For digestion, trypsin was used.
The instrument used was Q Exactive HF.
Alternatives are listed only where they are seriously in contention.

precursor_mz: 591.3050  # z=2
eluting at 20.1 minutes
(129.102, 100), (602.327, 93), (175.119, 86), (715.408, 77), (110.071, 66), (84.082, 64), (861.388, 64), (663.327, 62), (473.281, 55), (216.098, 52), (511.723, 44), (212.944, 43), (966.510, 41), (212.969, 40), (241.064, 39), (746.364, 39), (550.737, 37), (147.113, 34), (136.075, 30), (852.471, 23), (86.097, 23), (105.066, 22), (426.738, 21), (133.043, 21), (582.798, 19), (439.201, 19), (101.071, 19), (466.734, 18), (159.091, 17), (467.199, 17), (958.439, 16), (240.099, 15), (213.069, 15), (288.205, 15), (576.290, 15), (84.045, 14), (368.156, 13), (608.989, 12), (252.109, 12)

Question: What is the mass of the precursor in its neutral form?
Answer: 1180.595 Da = 2 × (m/z − 1.00728).

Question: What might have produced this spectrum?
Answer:
  SQNHIEGLQR, 99%

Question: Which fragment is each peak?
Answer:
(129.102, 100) ?, (602.327, 93) y5, (175.119, 86) y1, (715.408, 77) y6, (110.071, 66) immonium H, (84.082, 64) ?, (861.388, 64) ?, (663.327, 62) ?, (473.281, 55) y4, (216.098, 52) b2, (511.723, 44) ?, (212.944, 43) ?, (966.510, 41) y8, (212.969, 40) ?, (241.064, 39) ?, (746.364, 39) ?, (550.737, 37) ?, (147.113, 34) ?, (136.075, 30) ?, (852.471, 23) y7, (86.097, 23) immonium L/I, (105.066, 22) ?, (426.738, 21) y7++, (133.043, 21) ?, (582.798, 19) parent-NH3++, (439.201, 19) a4, (101.071, 19) immonium Q, (466.734, 18) ?, (159.091, 17) ?, (467.199, 17) b4, (958.439, 16) ?, (240.099, 15) ?, (213.069, 15) ?, (288.205, 15) ?, (576.290, 15) ?, (84.045, 14) immonium E-H2O, (368.156, 13) ?, (608.989, 12) ?, (252.109, 12) internal-NH

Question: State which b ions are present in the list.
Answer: b2 and b4.

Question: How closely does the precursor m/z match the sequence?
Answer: From the calculated m/z, 591.3047, an error of +0.5 ppm follows.